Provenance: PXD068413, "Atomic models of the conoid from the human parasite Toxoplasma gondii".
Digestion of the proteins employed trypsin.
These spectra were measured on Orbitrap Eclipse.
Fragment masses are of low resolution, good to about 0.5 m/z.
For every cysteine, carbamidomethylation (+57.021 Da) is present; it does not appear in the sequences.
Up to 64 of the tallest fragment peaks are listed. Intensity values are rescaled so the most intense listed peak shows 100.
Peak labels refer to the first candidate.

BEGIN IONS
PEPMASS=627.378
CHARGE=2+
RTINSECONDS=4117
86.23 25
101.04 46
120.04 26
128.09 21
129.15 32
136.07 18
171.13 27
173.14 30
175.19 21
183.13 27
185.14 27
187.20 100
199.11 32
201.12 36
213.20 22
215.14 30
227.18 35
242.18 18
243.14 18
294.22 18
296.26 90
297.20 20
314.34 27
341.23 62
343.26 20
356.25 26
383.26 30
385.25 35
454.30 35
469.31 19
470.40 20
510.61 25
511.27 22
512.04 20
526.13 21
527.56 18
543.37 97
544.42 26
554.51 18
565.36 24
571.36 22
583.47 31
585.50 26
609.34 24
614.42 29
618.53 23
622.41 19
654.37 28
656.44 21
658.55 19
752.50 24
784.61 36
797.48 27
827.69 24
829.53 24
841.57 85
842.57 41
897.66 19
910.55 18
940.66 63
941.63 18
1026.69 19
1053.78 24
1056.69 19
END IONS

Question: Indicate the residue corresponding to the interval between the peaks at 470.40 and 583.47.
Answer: The peaks are 113.07 apart, matching leucine or isoleucine (L/I) with residue mass 113.08.

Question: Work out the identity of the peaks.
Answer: 543.37 = y5, 784.61 = y7 +IQ, 841.57 = y8 +G, 940.66 = y9 +V, 1053.78 = y10 +L, 527.56 = y10^2, 201.12 = b2 +VT, 314.34 = b3 +L, 470.40 = b5 +VG, 583.47 = b6 +I, 185.14 = y2-H2O, 183.13 = b2-H2O, 296.26 = b3-H2O, 565.36 = b6-H2O, 173.14 = a2, 618.53 = prec-H2O^2, 86.23 = immonium L/I, 544.42 = y5+i, 842.57 = y8+i, 941.63 = y9+i

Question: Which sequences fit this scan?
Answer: VTLVGIQPDKLA, probability 99%

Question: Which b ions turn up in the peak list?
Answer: b2, b3, b5 and b6.

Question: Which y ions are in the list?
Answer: y5, y7, y8, y9 and y10.

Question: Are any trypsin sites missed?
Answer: 1 in total, after K10.